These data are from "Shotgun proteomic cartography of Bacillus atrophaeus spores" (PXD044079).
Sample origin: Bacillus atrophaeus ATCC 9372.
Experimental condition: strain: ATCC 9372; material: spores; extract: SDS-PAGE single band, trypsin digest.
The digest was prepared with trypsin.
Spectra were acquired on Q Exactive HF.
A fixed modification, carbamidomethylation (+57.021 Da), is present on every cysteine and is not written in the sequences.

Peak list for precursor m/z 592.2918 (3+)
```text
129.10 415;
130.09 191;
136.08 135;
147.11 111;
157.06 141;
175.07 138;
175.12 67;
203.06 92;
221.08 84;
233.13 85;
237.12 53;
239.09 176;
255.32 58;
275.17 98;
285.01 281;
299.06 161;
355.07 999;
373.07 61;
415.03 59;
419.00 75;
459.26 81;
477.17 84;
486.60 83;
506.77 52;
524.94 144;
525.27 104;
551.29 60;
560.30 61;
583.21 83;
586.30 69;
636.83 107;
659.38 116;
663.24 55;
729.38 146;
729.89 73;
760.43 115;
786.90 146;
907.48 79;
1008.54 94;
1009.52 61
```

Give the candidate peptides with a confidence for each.
SDDGKTYTFTIRDGAK (99%)

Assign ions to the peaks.
147.11 [y1]; 275.17 [y3]; 659.38 [y6]; 760.43 [y7]; 1008.54 [y9]; 586.30 [y10++]; 636.83 [y11++]; 729.38 [y13++]; 786.90 [y14++]; 524.94 [y14+++]; 203.06 [b2]; 129.10 [y1-H2O]; 130.09 [y1-NH3]; 175.07 [a2]; 136.08 [Y immonium]